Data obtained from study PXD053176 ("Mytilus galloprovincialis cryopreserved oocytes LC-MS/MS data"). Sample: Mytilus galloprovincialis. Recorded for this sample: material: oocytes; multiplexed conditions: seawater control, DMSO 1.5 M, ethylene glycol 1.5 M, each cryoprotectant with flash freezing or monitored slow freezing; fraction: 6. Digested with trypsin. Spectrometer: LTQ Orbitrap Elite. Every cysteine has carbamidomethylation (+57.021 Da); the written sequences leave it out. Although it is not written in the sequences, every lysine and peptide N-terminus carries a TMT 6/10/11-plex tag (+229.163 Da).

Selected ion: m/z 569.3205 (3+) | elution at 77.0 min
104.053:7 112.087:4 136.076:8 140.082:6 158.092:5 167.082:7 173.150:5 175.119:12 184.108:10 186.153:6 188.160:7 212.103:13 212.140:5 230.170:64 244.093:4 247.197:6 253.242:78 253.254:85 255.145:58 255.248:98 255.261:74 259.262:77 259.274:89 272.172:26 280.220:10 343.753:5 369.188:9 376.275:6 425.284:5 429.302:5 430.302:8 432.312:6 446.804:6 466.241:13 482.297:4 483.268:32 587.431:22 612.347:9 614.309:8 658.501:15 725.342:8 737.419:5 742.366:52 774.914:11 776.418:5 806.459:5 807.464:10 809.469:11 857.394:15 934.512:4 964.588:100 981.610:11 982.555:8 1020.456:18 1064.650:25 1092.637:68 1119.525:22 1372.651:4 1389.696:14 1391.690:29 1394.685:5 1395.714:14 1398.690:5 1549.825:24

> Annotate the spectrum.
y1 = 175.119; y2 = 272.172; y4 = 483.268; y5 = 614.309; y6 = 742.366; y7 = 857.394; y8 = 1020.456; y9 = 1119.525; b1 = 587.431; b2++ = 343.753; b3++ = 425.284; b4 = 964.588; b5 = 1092.637; b6++ = 612.347; y1-NH3 = 158.092; y2-NH3 = 255.145; y3-NH3 = 369.188; y4-NH3 = 466.241; y6-NH3 = 725.342; a2 = 658.501; a5 = 1064.650; imm M = 104.053; imm R-NH3 = 112.087; imm Y = 136.076; tag ion = 230.170

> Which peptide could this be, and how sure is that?
- KVYDQMPNPR (confident, 99%)

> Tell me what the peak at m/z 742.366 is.
It is y6 at m/z 742.366: the last 6 residues (QMPNPR), charge 1+.

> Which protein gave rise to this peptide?
NADH dehydrogenase (Ubiquinone) Fe-S protein 7 (MGAL_10B019377, A0A8B6H218), residues 176 to 185.

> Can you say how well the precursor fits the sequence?
Taking 569.3202 as the calculated m/z, the error equals +0.6 ppm.